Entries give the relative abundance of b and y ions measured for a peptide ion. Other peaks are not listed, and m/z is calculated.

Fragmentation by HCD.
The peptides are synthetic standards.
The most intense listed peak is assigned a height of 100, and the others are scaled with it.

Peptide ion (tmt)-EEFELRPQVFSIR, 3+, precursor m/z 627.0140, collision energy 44
175.12 , 100 <y1>; 288.20 , 10 <y2>;
359.21 , 31 <b1>; 375.24 , 10 <y3>;
423.75 , 7 <y7++>; 488.26 , 67 <b2>;
501.80 , 3 <y8++>; 517.28 , 11 <b6++>;
522.30 , 19 <y4>; 558.34 , 40 <y9++>;
565.81 , 2 <b7++>; 621.37 , 22 <y5>;
622.86 , 2 <y10++>; 629.84 , 25 <b8++>;
635.32 , 48 <b3>; 679.37 , 13 <b9++>;
696.39 , 11 <y11++>; 749.43 , 15 <y6>;
752.90 , 13 <b10++>; 760.91 , 10 <y12++>;
764.37 , 67 <b4>; 796.42 , 10 <b11++>;
846.48 , 85 <y7>; 852.96 , 6 <b12++>;
877.45 , 13 <b5>; 1520.82 , 3 <y12>

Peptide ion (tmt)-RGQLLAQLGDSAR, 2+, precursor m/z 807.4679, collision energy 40
175.12 , 69 <y1>; 246.16 , 9 <y2>;
333.19 , 100 <y3>; 386.27 , 14 <b1>;
434.78 , 9 <b6++>; 443.29 , 9 <b2>;
448.22 , 2 <y4>; 498.81 , 21 <b7++>;
505.24 , 4 <y5>; 555.35 , 7 <b8++>;
571.35 , 4 <b3>; 583.86 , 5 <b9++>;
618.32 , 7 <y6>; 641.38 , 25 <b10++>;
684.44 , 7 <b4>; 684.89 , 5 <b11++>;
720.41 , 6 <b12++>; 746.38 , 6 <y7>;
797.52 , 5 <b5>; 817.42 , 12 <y8>;
868.56 , 14 <b6>; 930.50 , 10 <y9>;
996.62 , 12 <b7>; 1043.58 , 7 <y10>;
1166.72 , 5 <b9>; 1171.64 , 7 <y11>;
1228.66 , 26 <y12>; 1281.75 , 38 <b10>;
1368.78 , 3 <b11>

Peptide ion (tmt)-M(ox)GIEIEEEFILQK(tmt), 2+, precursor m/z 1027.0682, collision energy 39
376.28 , 100 <y1>; 377.21 , 11 <b1>;
434.23 , 11 <b2>; 504.33 , 71 <y2>;
547.31 , 8 <b3>; 617.42 , 81 <y3>;
676.35 , 18 <b4>; 730.50 , 22 <y4>;
789.44 , 7 <b5>; 877.57 , 23 <y5>;
918.48 , 5 <b6>; 1006.61 , 14 <y6>;
1047.52 , 6 <b7>; 1135.66 , 13 <y7>;
1176.57 , 12 <b8>; 1264.70 , 9 <y8>;
1323.63 , 5 <b9>; 1377.78 , 6 <y9>;
1506.83 , 4 <y10>

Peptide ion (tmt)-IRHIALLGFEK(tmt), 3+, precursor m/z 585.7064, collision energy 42
250.18 , 8 <b2++>; 318.71 , 19 <b3++>;
343.25 , 24 <b1>; 375.25 , 31 <b4++>;
376.28 , 100 <y1>; 410.77 , 75 <b5++>;
467.31 , 35 <b6++>; 499.36 , 17 <b2>;
505.32 , 33 <y2>; 523.86 , 13 <b7++>;
552.37 , 18 <b8++>; 625.90 , 3 <b9++>;
636.41 , 12 <b3>; 652.39 , 19 <y3>;
690.42 , 3 <b10++>; 706.93 , 3 <y10++>;
709.41 , 65 <y4>; 749.50 , 4 <b4>;
820.54 , 13 <b5>; 822.49 , 21 <y5>;
933.62 , 7 <b6>; 935.58 , 7 <y6>;
1006.61 , 7 <y7>; 1103.73 , 4 <b8>;
1256.76 , 3 <y9>

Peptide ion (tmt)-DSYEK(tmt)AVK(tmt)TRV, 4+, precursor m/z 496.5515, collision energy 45
118.09 , 5 <y1>; 274.19 , 13 <y2>;
345.20 , 100 <b1>; 366.75 , 12 <y4++>;
375.24 , 17 <y3>; 416.28 , 7 <y5++>;
420.62 , 5 <y7+++>; 432.23 , 97 <b2>;
451.80 , 10 <y6++>; 536.99 , 35 <b8+++>;
541.30 , 96 <b5++>; 547.00 , 33 <y10+++>;
570.67 , 47 <b9+++>; 576.82 , 64 <b6++>;
595.29 , 79 <b3>; 626.35 , 25 <b7++>;
724.34 , 46 <b4>; 732.49 , 10 <y4>;
831.56 , 7 <y5>; 902.60 , 8 <y6>

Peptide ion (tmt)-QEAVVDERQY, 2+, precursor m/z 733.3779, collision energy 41
182.08 , 4 <y1>; 310.14 , 5 <y2>;
358.23 , 29 <b1>; 466.24 , 22 <y3>;
487.27 , 46 <b2>; 558.31 , 65 <b3>;
578.81 , 7 <b8++>; 595.28 , 100 <y4>;
642.84 , 1 <b9++>; 657.38 , 54 <b4>;
710.31 , 4 <y5>; 756.45 , 16 <b5>;
809.38 , 3 <y6>; 871.47 , 40 <b6>;
908.45 , 3 <y7>; 979.48 , 10 <y8>;
1000.51 , 7 <b7>; 1108.53 , 5 <y9>

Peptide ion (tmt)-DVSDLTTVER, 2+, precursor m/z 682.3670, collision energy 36
175.12 , 73 <y1>; 304.16 , 5 <y2>;
345.20 , 38 <b1>; 403.23 , 4 <y3>;
444.27 , 14 <b2>; 504.28 , 4 <y4>;
531.30 , 9 <b3>; 605.33 , 9 <y5>;
646.32 , 100 <b4>; 718.41 , 78 <y6>;
759.41 , 39 <b5>; 833.44 , 8 <y7>;
860.46 , 32 <b6>; 920.47 , 26 <y8>;
961.50 , 21 <b7>; 1019.54 , 61 <y9>;
1060.57 , 9 <b8>; 1189.61 , 22 <b9>

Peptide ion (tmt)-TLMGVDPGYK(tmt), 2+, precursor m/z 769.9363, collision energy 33
331.22 , 13 <b1>; 376.28 , 14 <y1>;
444.30 , 15 <b2>; 539.34 , 3 <y2>;
575.34 , 11 <b3>; 596.36 , 3 <y3>;
632.36 , 9 <b4>; 693.41 , 100 <y4>;
731.43 , 7 <b5>; 808.44 , 7 <y5>;
846.46 , 64 <b6>; 907.51 , 1 <y6>;
964.53 , 6 <y7>; 1000.53 , 4 <b8>;
1095.57 , 5 <y8>; 1163.60 , 3 <b9>;
1208.65 , 2 <y9>

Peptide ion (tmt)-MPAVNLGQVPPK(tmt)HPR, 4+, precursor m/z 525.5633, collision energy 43
175.12 , 19 <y1>; 272.17 , 16 <y2>;
288.52 , 1 <y5+++>; 320.87 , 5 <y6+++>;
361.21 , 62 <b1>; 383.75 , 2 <y4++>;
409.23 , 5 <y3>; 432.27 , 21 <y5++>;
458.26 , 11 <b2>; 480.80 , 100 <y6++>;
524.32 , 1 <y12+++>; 529.30 , 89 <b3>;
594.36 , 4 <y8++>; 622.87 , 17 <y9++>;
628.37 , 29 <b4>; 679.42 , 3 <y10++>;
736.44 , 2 <y11++>; 742.41 , 26 <b5>;
766.49 , 1 <y4>; 863.54 , 7 <y5>;
912.52 , 1 <b7>; 960.59 , 19 <y6>

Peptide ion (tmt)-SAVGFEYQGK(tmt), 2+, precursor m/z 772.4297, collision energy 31
317.20 , 33 <b1>; 376.28 , 14 <y1>;
388.24 , 64 <b2>; 433.30 , 55 <y2>;
487.31 , 79 <b3>; 544.33 , 35 <b4>;
561.36 , 32 <y3>; 691.40 , 30 <b5>;
724.42 , 59 <y4>; 820.44 , 49 <b6>;
853.46 , 37 <y5>; 983.50 , 19 <b7>;
1000.53 , 21 <y6>; 1057.55 , 100 <y7>;
1111.56 , 24 <b8>; 1156.62 , 38 <y8>;
1168.58 , 10 <b9>; 1227.66 , 28 <y9>

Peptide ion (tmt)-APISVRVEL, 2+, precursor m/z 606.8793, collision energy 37
132.10 , 4 <y1>; 261.14 , 2 <y2>;
301.21 , 89 <b1>; 360.21 , 2 <y3>;
398.26 , 4 <b2>; 427.28 , 46 <b6++>;
456.78 , 3 <y8++>; 476.81 , 5 <b7++>;
511.34 , 21 <b3>; 516.31 , 4 <y4>;
541.33 , 32 <b8++>; 615.38 , 3 <y5>;
697.44 , 12 <b5>; 702.41 , 12 <y6>;
815.50 , 7 <y7>; 912.55 , 100 <y8>

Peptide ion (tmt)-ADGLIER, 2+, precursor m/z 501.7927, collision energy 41
175.12 , 100 <y1>; 301.21 , 8 <b1>;
304.16 , 5 <y2>; 416.23 , 24 <b2>;
417.25 , 7 <y3>; 473.26 , 40 <b3>;
530.33 , 2 <y4>; 586.34 , 72 <b4>;
587.35 , 69 <y5>; 699.42 , 17 <b5>;
702.38 , 7 <y6>; 828.47 , 10 <b6>

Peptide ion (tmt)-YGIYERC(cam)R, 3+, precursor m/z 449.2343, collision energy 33
175.12 , 29 <y1>; 246.13 , 61 <y3++>;
310.65 , 7 <y4++>; 335.15 , 23 <y2>;
392.18 , 7 <y5++>; 393.23 , 14 <b1>;
450.26 , 100 <b2>; 477.23 , 29 <y7++>;
491.25 , 5 <y3>; 506.28 , 17 <b6++>;
563.34 , 78 <b3>; 586.29 , 15 <b7++>;
620.29 , 2 <y4>; 726.40 , 12 <b4>;
855.45 , 7 <b5>; 953.46 , 1 <y7>